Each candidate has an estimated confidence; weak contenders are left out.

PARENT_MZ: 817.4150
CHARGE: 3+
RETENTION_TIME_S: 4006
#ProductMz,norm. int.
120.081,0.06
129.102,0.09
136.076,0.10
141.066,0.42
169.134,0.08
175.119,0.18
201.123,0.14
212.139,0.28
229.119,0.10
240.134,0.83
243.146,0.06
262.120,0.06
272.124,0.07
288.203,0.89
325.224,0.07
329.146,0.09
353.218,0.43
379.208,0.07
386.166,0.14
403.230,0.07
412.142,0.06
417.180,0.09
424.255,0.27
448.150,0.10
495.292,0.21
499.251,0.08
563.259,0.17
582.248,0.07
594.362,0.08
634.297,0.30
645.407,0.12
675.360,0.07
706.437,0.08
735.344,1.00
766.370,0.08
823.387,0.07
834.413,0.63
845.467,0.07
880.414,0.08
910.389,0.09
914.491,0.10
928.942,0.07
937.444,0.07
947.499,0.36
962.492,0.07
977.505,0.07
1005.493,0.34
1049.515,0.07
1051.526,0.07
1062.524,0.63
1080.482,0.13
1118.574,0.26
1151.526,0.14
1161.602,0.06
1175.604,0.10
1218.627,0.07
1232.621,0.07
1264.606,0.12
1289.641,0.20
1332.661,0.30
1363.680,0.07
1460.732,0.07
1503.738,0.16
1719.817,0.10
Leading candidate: (+43.01)-PVIAAVHGGC(+57.02)IGGGVDLVTAC(+57.02)DIR
Confidence in the match: 99%
Also possible: none in contention
PTMs: carbamylation on the N-terminus, carbamidomethylation on C10 and carbamidomethylation on C21
Chemical formula: C103H172N32O33S2
Share of listed intensity explained: 81%
Bond coverage: 22 of 23
Protein match: Delta(3,5)-Delta(2,4)-dienoyl-CoA isomerase, mitochondrial (ECH1, Q13011)
Residues: 162-185
Observed mass: 2449.223 Da
Ions assigned:
141.066: b1
175.119: y1
201.123: internal VT
212.139: a2
229.119: internal DL
240.134: b2
272.124: internal GVD
288.203: y2
325.224: a3
329.146: internal GGVD
353.218: b3
379.208: internal AAVH
403.230: y3
412.142: internal HGGC(+57.02)
424.255: b4
448.150: internal TAC(+57.02)D
495.292: b5
563.259: y4
594.362: b6
634.297: y5
735.344: y6
823.387: y16-NH3++
834.413: y7
845.467: b9
928.942: y18++
947.499: y8
977.505: a10
1005.493: b10
1049.515: y21++
1062.524: y9
1118.574: b11
1161.602: y10
1175.604: b12
1232.621: b13
1289.641: b14
1332.661: y13
1503.738: b16
1719.817: y17

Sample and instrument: Material from Homo sapiens was analysed. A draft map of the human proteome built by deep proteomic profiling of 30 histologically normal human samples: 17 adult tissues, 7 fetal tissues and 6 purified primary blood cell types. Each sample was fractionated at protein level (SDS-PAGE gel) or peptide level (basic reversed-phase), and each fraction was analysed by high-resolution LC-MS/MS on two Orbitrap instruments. The sample: clinical group: histologically normal; time: adult; material: CD4+ T cells; extract: basic reversed-phase peptide fractionation; method: basic reversed-phase fractionation, LTQ Orbitrap Elite; fraction: 14. Digest: trypsin. The fragmentation method was HCD.